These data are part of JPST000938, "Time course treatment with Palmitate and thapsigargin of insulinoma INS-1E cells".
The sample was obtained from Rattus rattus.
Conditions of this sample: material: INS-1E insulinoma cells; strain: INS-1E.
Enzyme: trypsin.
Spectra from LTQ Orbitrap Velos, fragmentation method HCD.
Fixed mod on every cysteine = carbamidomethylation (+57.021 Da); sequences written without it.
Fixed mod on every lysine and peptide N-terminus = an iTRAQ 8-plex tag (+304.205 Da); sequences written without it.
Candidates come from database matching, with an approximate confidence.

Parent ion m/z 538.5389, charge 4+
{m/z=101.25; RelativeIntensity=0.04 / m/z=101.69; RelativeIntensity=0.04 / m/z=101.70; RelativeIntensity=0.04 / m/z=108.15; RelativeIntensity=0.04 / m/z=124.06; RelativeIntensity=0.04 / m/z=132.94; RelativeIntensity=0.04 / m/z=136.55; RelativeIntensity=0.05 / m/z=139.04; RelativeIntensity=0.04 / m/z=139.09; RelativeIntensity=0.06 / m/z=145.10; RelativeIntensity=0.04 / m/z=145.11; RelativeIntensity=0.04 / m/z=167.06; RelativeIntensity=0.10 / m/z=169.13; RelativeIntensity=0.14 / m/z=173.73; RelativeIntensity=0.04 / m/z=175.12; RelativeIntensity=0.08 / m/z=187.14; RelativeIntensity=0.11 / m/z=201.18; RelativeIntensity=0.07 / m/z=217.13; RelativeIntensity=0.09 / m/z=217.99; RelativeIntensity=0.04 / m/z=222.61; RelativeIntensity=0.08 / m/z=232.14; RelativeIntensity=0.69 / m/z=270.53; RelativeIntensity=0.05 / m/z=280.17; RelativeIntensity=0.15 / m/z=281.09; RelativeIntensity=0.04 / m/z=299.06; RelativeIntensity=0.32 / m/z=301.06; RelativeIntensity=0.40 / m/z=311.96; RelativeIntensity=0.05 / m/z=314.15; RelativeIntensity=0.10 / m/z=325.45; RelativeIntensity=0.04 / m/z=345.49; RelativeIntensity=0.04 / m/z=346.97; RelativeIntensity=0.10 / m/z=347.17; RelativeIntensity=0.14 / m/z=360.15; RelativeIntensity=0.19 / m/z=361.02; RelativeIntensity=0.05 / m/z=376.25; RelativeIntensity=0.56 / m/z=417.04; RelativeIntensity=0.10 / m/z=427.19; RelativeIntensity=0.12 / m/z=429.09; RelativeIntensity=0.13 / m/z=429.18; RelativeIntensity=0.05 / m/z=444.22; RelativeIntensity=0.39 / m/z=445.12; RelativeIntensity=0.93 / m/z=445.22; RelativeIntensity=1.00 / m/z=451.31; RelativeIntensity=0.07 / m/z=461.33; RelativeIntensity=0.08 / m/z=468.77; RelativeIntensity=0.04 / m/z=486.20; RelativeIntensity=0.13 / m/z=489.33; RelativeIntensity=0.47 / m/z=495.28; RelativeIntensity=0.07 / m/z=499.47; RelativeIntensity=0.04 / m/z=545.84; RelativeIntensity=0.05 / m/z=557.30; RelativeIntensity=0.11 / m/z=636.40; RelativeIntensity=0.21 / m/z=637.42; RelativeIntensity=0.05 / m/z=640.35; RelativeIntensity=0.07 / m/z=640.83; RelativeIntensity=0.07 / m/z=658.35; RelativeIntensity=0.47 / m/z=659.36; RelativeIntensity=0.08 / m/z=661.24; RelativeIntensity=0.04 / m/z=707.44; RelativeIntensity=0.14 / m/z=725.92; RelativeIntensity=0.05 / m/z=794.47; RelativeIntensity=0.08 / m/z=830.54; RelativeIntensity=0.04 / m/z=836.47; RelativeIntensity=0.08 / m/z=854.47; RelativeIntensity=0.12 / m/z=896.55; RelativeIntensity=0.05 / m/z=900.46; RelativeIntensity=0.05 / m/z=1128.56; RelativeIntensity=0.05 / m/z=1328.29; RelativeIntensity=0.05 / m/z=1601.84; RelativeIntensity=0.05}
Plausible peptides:
1) AIFASGSPFDPVTLPDGR (99%)
Formula: C91[13C]7H151N24[15N]O29
Error: -2.3 ppm
Share of listed intensity explained: 43%
Bond coverage: 12 of 17
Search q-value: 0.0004
Neutral mass: 2150.126 Da
Residues whose order the peaks leave open: G6-D10, P11-V12
Fragment ions:
m/z 175.12: y1
m/z 222.61: y4²⁺
m/z 232.14: y2
m/z 347.17: y3
m/z 360.15: internal PFD
m/z 376.25: b1
m/z 427.19: y4-NH3
m/z 444.22: y4
m/z 461.33: a2
m/z 489.33: b2
m/z 557.30: y5
m/z 636.40: b3
m/z 640.35: y6-H2O
m/z 658.35: y6
m/z 659.36: y6 13C
m/z 707.44: b4
m/z 794.47: b5
m/z 836.47: y8-H2O
m/z 854.47: y8